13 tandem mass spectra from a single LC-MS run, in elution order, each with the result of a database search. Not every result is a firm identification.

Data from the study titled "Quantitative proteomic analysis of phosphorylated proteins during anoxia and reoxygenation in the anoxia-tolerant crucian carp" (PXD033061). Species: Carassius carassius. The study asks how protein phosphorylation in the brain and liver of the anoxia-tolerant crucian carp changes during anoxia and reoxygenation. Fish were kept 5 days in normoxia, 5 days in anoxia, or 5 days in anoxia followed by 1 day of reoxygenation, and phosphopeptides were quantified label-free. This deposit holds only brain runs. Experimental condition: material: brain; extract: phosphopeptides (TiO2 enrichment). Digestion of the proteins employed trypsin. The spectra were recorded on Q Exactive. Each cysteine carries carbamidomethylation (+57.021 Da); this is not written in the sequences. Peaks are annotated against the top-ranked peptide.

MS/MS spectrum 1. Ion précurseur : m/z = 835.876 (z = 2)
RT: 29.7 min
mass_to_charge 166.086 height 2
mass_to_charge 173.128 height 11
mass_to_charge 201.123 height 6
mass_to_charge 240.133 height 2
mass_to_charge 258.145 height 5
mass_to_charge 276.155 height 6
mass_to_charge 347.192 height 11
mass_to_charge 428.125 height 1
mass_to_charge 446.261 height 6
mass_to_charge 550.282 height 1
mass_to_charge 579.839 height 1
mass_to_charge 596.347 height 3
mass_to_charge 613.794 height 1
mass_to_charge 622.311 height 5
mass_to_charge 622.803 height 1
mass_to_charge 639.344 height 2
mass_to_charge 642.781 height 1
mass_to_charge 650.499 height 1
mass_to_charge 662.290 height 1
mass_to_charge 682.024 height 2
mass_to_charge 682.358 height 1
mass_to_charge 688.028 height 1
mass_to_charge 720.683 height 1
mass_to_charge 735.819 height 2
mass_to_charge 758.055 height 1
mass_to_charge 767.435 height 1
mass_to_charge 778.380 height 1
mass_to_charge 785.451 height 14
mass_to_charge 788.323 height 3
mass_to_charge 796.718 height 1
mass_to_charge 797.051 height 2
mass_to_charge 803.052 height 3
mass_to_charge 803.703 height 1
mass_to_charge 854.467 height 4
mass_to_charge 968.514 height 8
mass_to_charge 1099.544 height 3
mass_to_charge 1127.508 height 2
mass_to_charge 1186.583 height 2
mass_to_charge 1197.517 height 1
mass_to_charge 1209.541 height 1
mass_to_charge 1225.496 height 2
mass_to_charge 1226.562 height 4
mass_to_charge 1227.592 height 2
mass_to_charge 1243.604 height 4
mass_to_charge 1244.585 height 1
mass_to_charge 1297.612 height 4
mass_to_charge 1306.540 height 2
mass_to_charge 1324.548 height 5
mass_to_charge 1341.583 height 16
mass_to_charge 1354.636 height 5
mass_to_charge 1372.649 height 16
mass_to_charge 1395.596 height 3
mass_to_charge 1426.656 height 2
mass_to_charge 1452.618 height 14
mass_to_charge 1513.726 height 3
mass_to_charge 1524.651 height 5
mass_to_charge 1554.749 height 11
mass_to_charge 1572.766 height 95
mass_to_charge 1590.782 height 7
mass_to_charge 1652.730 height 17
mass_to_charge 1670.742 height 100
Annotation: 276.155 is y2 +EK | 347.192 is y3 +A | 446.261 is y4 +V | 785.451 is y7 +PNK | 642.781 is y11²⁺ | 1341.583 is y12 +G | 735.819 is y13²⁺ +E | 201.123 is b2 +SL | 1225.496 is b11 | 1324.548 is b12 +V | 1395.596 is b13 +A | 1524.651 is b14 +E | 258.145 is y2-H2O | 767.435 is y7-H2O | 854.467 is y8-H3PO4 | 968.514 is y9-H3PO4 | 550.282 is y10-H3PO4²⁺ | 1186.583 is y11-H3PO4 | 1243.604 is y12-H3PO4 | 622.311 is y12-H3PO4²⁺ | 662.290 is y12-H2O²⁺ | 1372.649 is y13-H3PO4 | 1452.618 is y13-H2O | 788.323 is b8-H3PO4 | 1127.508 is b11-H3PO4 | 1306.540 is b12-H2O | 613.794 is b12-H3PO4²⁺ | 1297.612 is b13-H3PO4 | 1426.656 is b14-H3PO4 | 173.128 is a2 | 1670.742 is p | 639.344 is int. PNKVAE
Peptide call: SLEGSMNS[+79.9663]PNKVAEK - confident
Elemental formula: C65H112N19O28PS
Calculated monoisotopic mass: 1669.7383 Da
Protein match: Ran-specific GTPase-activating protein (LOC113075824, A0A6P6N5E0)
Observed mass: 1669.737 Da
Residues the ladder does not order: S1-L2, S5-S8, P9-K11

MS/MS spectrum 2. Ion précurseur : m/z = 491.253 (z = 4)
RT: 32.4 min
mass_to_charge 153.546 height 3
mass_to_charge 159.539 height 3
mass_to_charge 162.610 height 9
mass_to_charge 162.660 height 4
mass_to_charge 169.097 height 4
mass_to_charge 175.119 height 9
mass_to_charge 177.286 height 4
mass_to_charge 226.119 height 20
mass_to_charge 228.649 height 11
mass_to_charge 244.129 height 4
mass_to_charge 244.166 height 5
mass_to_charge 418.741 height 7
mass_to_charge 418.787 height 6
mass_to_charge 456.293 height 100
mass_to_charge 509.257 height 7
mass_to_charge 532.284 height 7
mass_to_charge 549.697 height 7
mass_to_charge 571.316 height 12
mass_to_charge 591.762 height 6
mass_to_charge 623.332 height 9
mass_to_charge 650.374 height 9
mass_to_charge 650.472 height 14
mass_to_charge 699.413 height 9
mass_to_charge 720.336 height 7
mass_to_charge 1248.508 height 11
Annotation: 175.119 is y1 +R | 456.293 is y4 +PAI | 228.649 is y4²⁺ | 571.316 is y5 +D | 699.413 is y6 +K | 244.129 is b2 +DK | 226.119 is b2-H2O | 169.097 is int. PA
Peptide call: DKVPHEEEDALKDPAIR - probable
Elemental formula: C84H136N24O30
Calculated monoisotopic mass: 1960.9854 Da
Protein match: Uncharacterized protein si:ch211-197h24.6 (si:ch211-197h24.6, A0A6P6R3R0)
Observed mass: 1960.983 Da
Residues the ladder does not order: D1-K2, V3-L11, P14-I16

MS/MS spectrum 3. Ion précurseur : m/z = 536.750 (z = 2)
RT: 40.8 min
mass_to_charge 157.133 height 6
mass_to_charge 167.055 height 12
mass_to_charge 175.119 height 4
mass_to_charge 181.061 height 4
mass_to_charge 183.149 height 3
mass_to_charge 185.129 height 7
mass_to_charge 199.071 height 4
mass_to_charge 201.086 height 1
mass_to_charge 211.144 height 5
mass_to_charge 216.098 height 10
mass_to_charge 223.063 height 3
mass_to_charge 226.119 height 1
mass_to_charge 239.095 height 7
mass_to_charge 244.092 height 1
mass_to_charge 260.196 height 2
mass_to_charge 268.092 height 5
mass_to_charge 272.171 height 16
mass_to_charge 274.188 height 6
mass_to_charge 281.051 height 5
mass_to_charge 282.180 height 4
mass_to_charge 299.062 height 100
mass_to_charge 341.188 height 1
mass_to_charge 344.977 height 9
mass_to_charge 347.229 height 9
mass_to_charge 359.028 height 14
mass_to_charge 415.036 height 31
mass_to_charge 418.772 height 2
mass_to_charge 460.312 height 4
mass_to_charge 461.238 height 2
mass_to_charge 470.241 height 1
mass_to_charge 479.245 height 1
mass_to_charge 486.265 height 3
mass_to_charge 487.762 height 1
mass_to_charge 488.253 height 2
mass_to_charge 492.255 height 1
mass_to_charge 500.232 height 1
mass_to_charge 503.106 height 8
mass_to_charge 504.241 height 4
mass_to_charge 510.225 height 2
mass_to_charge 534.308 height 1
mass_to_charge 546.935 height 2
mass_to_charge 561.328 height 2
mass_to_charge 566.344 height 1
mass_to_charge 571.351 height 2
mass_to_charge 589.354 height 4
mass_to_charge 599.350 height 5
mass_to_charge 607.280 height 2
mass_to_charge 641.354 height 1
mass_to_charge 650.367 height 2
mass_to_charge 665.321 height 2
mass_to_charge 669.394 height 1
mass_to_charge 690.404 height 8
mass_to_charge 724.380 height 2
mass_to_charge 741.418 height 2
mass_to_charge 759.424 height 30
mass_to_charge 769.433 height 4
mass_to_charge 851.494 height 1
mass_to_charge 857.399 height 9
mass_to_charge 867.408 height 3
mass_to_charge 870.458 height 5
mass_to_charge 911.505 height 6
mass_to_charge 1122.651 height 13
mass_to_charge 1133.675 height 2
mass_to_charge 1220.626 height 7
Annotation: 260.196 is y2 +IK | 347.229 is y3 +S | 460.312 is y4 +I | 589.354 is y5 +E | 690.404 is y6 +T | 857.399 is y7 +S[+79.9663] | 216.098 is b2 +SQ | 759.424 is y7-H3PO4 | 199.071 is b2-NH3 | 487.762 is p-H3PO4²⁺
Peptide call: SQS[+79.9663]TEISIK - confident
Elemental formula: C41H74N11O20P
Calculated monoisotopic mass: 1071.4849 Da
Observed mass: 1071.485 Da
Residues the ladder does not order: S1-Q2, I8-K9

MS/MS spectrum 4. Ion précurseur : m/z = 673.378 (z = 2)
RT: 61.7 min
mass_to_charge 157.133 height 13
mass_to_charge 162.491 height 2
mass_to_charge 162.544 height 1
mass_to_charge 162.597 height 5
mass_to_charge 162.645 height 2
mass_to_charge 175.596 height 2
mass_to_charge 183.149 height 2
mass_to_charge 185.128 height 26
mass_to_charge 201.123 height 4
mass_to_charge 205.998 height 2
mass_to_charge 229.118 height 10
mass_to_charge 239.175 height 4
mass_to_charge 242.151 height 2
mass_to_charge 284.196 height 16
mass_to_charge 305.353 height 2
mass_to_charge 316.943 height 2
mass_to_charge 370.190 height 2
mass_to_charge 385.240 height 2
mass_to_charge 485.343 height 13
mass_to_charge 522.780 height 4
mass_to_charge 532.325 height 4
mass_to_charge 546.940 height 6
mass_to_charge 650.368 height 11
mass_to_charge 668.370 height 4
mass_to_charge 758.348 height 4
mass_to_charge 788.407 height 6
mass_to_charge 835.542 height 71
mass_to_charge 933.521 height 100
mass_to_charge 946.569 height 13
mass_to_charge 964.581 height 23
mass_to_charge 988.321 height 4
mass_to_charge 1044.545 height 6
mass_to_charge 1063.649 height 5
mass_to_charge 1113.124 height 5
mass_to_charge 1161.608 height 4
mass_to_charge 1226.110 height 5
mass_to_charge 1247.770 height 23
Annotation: 485.343 is y4 | 933.521 is y8 | 185.128 is b2 +AL | 284.196 is b3 +V | 835.542 is y8-H3PO4 | 964.581 is y9-H3PO4 | 1044.545 is y9-H2O | 522.780 is y9-H2O²⁺ | 1063.649 is y10-H3PO4 | 532.325 is y10-H3PO4²⁺ | 157.133 is a2 | 201.123 is int. VE-CO | 229.118 is int. VE
Peptide call: ALVEPIAS[+79.9663]PLKK - probable
Elemental formula: C59H105N14O19P
Calculated monoisotopic mass: 1344.7418 Da
Protein match: Plectin (pleca, A0A6P6RJX3)
Observed mass: 1344.741 Da
Residues the ladder does not order: A1-L2, P5-S8, P9-K12

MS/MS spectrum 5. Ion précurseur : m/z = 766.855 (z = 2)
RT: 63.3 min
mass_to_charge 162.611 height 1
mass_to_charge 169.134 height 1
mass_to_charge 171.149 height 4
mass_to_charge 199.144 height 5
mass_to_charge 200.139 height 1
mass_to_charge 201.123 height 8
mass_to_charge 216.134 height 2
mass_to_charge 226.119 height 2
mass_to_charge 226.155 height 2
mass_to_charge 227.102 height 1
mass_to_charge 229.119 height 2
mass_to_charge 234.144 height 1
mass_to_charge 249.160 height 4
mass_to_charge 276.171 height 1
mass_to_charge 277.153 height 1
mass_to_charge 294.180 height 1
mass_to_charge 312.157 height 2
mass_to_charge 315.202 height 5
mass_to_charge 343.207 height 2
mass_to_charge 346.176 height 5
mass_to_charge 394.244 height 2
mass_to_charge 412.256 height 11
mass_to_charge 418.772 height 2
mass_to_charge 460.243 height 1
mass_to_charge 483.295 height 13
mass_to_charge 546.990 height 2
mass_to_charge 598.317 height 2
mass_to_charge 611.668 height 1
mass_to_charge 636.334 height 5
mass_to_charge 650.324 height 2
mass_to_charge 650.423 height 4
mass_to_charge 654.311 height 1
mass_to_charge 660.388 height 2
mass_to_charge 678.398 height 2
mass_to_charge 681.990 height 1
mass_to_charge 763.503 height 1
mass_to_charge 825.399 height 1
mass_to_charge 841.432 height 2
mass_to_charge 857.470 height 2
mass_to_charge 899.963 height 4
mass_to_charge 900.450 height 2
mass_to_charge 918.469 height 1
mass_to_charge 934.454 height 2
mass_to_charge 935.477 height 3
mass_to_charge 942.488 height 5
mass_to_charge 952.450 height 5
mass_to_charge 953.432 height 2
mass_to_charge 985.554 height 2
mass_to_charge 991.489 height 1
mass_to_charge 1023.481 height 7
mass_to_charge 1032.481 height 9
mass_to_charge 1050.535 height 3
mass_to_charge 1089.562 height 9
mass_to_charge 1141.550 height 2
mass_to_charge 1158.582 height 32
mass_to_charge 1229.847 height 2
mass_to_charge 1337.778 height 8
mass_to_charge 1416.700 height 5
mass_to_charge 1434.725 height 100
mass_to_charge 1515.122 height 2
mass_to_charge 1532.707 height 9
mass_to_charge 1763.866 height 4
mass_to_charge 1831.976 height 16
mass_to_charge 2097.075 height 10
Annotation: 315.202 is y3 +PAK | 412.256 is y4 +P | 483.295 is y5 +A | 598.317 is y6 +D | 841.432 is y8 +DK | 942.488 is y9 +T | 1089.562 is y10 +F | 277.153 is b2 +YL | 200.139 is y2-H2O | 201.123 is y2-NH3 | 394.244 is y4-H2O | 1158.582 is y11-H3PO4 | 636.334 is y12-H3PO4²⁺ | 346.176 is b3-H3PO4 | 952.450 is b8-H3PO4 | 1023.481 is b9-H3PO4 | 249.160 is a2 | 1532.707 is p
Peptide call: YLS[+79.9663]FTDKDAPPAK - confident
Elemental formula: C67H102N15O24P
Calculated monoisotopic mass: 1531.6960 Da
Observed mass: 1531.695 Da
Residues the ladder does not order: Y1-L2, D6-K7, P11-K13

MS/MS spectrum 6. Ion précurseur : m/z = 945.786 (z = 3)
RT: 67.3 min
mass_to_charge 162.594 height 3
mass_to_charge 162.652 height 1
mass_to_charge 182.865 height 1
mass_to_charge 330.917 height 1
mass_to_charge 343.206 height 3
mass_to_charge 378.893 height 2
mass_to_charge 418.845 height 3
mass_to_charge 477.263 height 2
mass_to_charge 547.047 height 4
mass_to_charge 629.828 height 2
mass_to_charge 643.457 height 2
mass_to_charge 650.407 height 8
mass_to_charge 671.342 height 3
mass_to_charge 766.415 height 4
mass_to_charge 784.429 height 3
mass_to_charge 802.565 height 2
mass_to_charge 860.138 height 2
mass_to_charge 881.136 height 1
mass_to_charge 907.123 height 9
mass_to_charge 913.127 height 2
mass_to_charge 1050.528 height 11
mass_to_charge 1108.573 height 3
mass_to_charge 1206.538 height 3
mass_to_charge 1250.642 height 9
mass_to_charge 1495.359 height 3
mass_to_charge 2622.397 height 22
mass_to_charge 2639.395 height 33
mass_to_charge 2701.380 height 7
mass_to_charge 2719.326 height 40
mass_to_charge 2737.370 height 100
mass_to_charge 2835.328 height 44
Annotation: 477.263 is y5 | 671.342 is y7 +GH | 784.429 is y8 +L | 1050.528 is y10 +HE | 1250.642 is y12 +SI | 766.415 is y15²⁺ +PAI | 343.206 is b3 +SVR | 1206.538 is b11-H3PO4 | 913.127 is p-H3PO4³⁺ | 2835.328 is p
Peptide call: SVRPIQS[+79.9663]STTS[+79.9663]PAISIHELGHTGATK - unlikely; SVRPIQSS[+79.9663]TTS[+79.9663]PAISIHELGHTGATK - unlikely; SVRPIQSST[+79.9663]TS[+79.9663]PAISIHELGHTGATK - unlikely; SVRPIQSSTT[+79.9663]S[+79.9663]PAISIHELGHTGATK - unlikely
The site of the modification is ambiguous.
Observed mass: 2834.336 Da

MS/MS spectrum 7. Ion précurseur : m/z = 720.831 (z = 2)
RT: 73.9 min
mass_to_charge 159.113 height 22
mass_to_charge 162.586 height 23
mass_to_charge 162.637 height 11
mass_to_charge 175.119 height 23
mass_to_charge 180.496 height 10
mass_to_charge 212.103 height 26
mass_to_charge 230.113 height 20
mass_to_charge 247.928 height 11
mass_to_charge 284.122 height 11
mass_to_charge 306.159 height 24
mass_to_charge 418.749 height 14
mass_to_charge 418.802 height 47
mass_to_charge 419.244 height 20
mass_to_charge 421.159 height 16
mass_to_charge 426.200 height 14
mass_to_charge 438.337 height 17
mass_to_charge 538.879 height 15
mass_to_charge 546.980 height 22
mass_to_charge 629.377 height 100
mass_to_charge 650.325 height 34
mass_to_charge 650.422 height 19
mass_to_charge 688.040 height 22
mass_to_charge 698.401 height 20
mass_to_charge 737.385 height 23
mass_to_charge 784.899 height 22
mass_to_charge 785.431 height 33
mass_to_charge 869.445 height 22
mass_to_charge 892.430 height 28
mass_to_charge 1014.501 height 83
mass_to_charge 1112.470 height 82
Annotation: 175.119 is y1 +R | 306.159 is y2 +M | 419.244 is y3 +L | 629.377 is y5 +PL | 1112.470 is y9 | 230.113 is b3 +AAS | 698.401 is y6-H3PO4 | 785.431 is y7-H3PO4 | 1014.501 is y9-H3PO4 | 212.103 is b3-H2O | 426.200 is b5-H2O
Peptide call: AASVDNSS[+79.9663]PLLMR - probable
Elemental formula: C56H98N17O23PS
Calculated monoisotopic mass: 1439.6480 Da
Observed mass: 1439.647 Da
Residues the ladder does not order: A1-S3, D5-S8, P9-L10

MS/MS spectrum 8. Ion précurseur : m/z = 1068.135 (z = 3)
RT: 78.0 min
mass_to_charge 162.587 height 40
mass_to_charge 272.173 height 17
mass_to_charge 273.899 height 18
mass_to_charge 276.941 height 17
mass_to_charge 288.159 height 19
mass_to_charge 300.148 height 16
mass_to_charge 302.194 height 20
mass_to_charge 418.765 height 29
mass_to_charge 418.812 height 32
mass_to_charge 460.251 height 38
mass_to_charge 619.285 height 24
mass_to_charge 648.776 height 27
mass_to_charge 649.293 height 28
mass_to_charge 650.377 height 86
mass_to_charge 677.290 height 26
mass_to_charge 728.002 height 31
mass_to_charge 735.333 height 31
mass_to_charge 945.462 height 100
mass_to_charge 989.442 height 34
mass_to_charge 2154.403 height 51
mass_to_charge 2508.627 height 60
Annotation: 272.173 is y2 +PR | 460.251 is y4 +TS | 945.462 is y9 | 648.776 is y12²⁺ +PSS[+79.9663] | 677.290 is y13²⁺ +G | 989.442 is b8
Peptide call: SDRPPWYSSGPSSTVSSAGPSS[+79.9663]PTTADTSPR - possible; SDRPPWYSSGPSSTVSSAGPS[+79.9663]SPTTADTSPR - unlikely
The site of the modification is ambiguous.
Observed mass: 3201.383 Da

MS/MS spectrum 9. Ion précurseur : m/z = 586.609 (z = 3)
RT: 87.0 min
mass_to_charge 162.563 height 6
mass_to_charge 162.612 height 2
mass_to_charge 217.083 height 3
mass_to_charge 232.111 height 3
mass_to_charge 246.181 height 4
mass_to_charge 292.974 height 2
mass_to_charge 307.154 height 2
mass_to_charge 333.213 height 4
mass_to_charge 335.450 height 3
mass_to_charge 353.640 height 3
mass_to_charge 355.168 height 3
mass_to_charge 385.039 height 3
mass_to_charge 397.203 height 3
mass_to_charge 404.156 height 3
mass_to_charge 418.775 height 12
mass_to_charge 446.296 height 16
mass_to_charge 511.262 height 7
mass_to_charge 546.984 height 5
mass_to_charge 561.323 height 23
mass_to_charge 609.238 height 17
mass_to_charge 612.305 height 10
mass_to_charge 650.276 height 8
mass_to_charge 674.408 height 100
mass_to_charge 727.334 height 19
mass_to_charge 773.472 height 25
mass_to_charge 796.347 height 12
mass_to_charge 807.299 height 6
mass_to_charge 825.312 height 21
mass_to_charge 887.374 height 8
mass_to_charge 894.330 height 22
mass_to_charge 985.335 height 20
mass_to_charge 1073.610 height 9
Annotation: 246.181 is y2 +VK | 333.213 is y3 +S | 446.296 is y4 +L | 561.323 is y5 +D | 674.408 is y6 +L | 773.472 is y7 +V | 609.238 is b5 | 825.312 is b7 +TD | 985.335 is b8 +C | 511.262 is b5-H3PO4 | 612.305 is b6-H3PO4 | 727.334 is b7-H3PO4 | 807.299 is b7-H2O | 404.156 is b7-H2O²⁺ | 887.374 is b8-H3PO4 | 217.083 is int. DT
Peptide call: RVS[+79.9663]ADTDCVLDLSVK - confident
Elemental formula: C69H121N20O29PS
Calculated monoisotopic mass: 1756.8067 Da
Observed mass: 1756.805 Da
Residues the ladder does not order: R1-D5, T6-D7, V14-K15

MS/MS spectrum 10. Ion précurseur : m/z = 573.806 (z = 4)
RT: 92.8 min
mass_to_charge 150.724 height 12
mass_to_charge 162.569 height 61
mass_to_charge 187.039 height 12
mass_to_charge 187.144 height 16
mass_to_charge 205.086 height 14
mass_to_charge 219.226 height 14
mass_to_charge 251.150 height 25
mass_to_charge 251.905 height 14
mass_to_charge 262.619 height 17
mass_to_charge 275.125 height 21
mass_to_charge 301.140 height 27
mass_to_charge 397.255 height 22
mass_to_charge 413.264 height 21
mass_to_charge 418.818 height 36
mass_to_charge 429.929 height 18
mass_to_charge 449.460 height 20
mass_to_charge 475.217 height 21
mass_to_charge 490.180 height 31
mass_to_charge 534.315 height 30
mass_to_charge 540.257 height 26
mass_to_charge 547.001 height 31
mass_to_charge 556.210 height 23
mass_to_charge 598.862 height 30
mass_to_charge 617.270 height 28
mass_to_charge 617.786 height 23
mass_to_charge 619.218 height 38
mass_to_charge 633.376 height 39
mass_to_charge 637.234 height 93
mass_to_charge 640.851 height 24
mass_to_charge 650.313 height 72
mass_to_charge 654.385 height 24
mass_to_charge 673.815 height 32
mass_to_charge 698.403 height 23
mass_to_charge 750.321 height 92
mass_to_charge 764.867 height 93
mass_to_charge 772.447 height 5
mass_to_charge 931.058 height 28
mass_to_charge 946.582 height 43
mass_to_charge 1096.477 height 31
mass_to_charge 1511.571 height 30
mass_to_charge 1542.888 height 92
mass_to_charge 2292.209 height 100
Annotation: 397.255 is y3 +HIK | 534.315 is y4 +H | 633.376 is y5 +V | 946.582 is y8 +VTI | 598.862 is y10²⁺ +HI | 698.403 is y12²⁺ +AQ | 1542.888 is y13 +F | 637.234 is b5 | 750.321 is b6 +L | 1096.477 is b9 +FAQ | 617.270 is b10²⁺ +H | 673.815 is b11²⁺ +I | 654.385 is y11-NH3²⁺ | 490.180 is b4-H2O | 619.218 is b5-H2O | 764.867 is b13-H2O²⁺ | 2292.209 is p | 251.150 is int. HI | 275.125 is int. HH
Peptide call: RS[+79.9663]PSELFAQHIVTIVHHIK - confident
Elemental formula: C101H163N30O29P
Calculated monoisotopic mass: 2291.1940 Da
Observed mass: 2291.195 Da
Residues the ladder does not order: R1-E5, A8-Q9, V12-I14, H17-K19

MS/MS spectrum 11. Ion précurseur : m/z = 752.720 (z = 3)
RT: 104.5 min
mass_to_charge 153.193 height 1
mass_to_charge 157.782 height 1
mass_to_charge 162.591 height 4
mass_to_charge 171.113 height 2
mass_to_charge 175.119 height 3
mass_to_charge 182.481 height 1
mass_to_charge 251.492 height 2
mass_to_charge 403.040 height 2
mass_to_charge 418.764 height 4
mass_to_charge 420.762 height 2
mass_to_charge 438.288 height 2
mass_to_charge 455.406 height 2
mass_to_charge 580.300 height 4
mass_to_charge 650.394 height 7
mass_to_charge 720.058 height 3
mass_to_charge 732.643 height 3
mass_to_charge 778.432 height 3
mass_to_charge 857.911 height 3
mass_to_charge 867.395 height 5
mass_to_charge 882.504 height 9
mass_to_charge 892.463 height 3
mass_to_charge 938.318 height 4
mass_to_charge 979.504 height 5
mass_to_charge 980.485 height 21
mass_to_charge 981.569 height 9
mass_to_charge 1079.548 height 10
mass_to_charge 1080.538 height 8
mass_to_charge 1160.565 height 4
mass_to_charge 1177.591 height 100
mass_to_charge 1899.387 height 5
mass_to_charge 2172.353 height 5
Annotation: 175.119 is y1 +R | 778.432 is y6 | 892.463 is y7 +N | 979.504 is y8 +S | 1080.538 is y9 +T | 1177.591 is y10 +P | 867.395 is b8 | 980.485 is b9 +L | 1079.548 is b10 +V | 1160.565 is y10-NH3 | 882.504 is b9-H3PO4 | 981.569 is b10-H3PO4 | 580.300 is b11-NH3²⁺ | 720.058 is p-H3PO4³⁺ | 171.113 is int. GL
Peptide call: KQSVS[+79.9663]ISGLVPTSNLQAYQR - possible; KQS[+79.9663]VSISGLVPTSNLQAYQR - unlikely; KQSVSIS[+79.9663]GLVPTSNLQAYQR - unlikely
The site of the modification is ambiguous.
Observed mass: 2255.138 Da

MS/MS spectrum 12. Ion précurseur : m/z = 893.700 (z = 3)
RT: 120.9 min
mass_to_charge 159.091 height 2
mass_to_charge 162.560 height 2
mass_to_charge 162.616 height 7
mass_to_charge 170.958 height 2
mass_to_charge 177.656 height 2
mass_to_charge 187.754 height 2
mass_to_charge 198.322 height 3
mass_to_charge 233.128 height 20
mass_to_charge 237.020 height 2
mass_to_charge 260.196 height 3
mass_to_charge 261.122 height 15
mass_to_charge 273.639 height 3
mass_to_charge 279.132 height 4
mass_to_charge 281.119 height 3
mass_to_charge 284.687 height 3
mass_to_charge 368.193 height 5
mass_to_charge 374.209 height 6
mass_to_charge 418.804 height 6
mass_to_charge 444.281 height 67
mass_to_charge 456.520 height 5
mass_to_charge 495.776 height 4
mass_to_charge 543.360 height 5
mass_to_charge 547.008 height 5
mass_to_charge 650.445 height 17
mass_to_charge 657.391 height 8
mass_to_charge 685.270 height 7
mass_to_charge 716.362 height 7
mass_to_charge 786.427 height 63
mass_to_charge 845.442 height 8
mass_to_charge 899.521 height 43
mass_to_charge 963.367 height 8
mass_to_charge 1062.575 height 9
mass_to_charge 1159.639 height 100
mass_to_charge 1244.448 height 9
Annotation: 260.196 is y2 +IK | 444.281 is y4 +PS | 543.360 is y5 +V | 657.391 is y6 +N | 786.427 is y7 +E | 899.521 is y8 +I | 1062.575 is y9 +Y | 1159.639 is y10 +P | 963.367 is b9 | 368.193 is b4-H2O | 685.270 is b7-H2O | 233.128 is int. PY-CO | 261.122 is int. PY | 374.209 is int. PYI | 716.362 is int. PYIENV
Peptide call: QGSIDSDMEDS[+79.9663]DCPYIENVPSIK - possible; QGS[+79.9663]IDSDMEDSDCPYIENVPSIK - unlikely; QGSIDS[+79.9663]DMEDSDCPYIENVPSIK - unlikely
The site of the modification is ambiguous.
Protein match: Anion exchange protein (LOC113091266, A0A6P6NUI1)
Observed mass: 2678.078 Da

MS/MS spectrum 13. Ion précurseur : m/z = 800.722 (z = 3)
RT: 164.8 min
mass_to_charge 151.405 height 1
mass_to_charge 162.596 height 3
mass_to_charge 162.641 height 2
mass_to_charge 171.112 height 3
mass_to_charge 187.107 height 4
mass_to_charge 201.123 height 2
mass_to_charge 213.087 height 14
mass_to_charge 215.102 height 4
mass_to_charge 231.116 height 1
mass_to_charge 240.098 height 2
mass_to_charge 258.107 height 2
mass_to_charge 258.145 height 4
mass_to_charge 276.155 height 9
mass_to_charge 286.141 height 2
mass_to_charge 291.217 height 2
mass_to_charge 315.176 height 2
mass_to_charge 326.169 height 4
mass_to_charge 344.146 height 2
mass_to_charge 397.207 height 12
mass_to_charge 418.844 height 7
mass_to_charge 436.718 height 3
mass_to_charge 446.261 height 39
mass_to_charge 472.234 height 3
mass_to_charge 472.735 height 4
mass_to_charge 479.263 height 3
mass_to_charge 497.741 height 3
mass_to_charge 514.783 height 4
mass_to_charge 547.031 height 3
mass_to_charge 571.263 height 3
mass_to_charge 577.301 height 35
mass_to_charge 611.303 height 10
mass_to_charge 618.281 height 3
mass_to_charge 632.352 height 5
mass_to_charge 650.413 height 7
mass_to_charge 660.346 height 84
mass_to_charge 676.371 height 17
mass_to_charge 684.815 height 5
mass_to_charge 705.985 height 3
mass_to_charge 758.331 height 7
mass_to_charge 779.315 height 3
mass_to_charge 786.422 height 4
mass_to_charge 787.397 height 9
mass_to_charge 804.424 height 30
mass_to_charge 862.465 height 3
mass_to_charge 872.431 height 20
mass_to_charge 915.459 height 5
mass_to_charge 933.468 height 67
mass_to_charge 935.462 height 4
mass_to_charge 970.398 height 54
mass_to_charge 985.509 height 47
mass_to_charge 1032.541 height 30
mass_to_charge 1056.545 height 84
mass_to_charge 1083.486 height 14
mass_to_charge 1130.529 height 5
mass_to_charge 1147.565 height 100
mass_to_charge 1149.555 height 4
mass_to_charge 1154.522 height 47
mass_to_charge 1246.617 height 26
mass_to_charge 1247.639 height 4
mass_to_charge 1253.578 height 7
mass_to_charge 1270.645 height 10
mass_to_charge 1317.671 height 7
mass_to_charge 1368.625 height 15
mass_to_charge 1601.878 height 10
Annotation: 276.155 is y2 +EK | 446.261 is y4 +GL | 577.301 is y5 +M | 676.371 is y6 +V | 804.424 is y7 +Q | 933.468 is y8 +E | 1032.541 is y9 +V | 1147.565 is y10 +D | 1246.617 is y11 +V | 1317.671 is y12 +A | 315.176 is b3 +ASR | 758.331 is b6 +YS[+79.9663]I | 970.398 is b8 +PD | 1083.486 is b9 +L | 1154.522 is b10 +A | 1253.578 is b11 +V | 1368.625 is b12 +D | 684.815 is b12²⁺ | 258.145 is y2-H2O | 786.422 is y7-H2O | 787.397 is y7-NH3 | 915.459 is y8-H2O | 1130.529 is y10-NH3 | 660.346 is b6-H3PO4 | 872.431 is b8-H3PO4 | 436.718 is b8-H3PO4²⁺ | 985.509 is b9-H3PO4 | 1056.545 is b10-H3PO4 | 1270.645 is b12-H3PO4 | 171.112 is int. AV | 187.107 is int. VD-CO | 213.087 is int. PD | 215.102 is int. VD | 231.116 is int. VM | 240.098 is int. EQ-H2O | 258.107 is int. EQ | 286.141 is int. AVD | 326.169 is int. IPD | 344.146 is int. DVE | 397.207 is int. PDLA | 611.303 is int. PDLAVD
Peptide call: ASRYS[+79.9663]IPDLAVDVEQVMGLEK - probable; AS[+79.9663]RYSIPDLAVDVEQVMGLEK - unlikely
The site of the modification is ambiguous.
Elemental formula: C101H167N26O37PS
Calculated monoisotopic mass: 2399.1444 Da
Observed mass: 2399.144 Da
Residues the ladder does not order: A1-R3, Y4-I6, P7-D8, G18-L19, E20-K21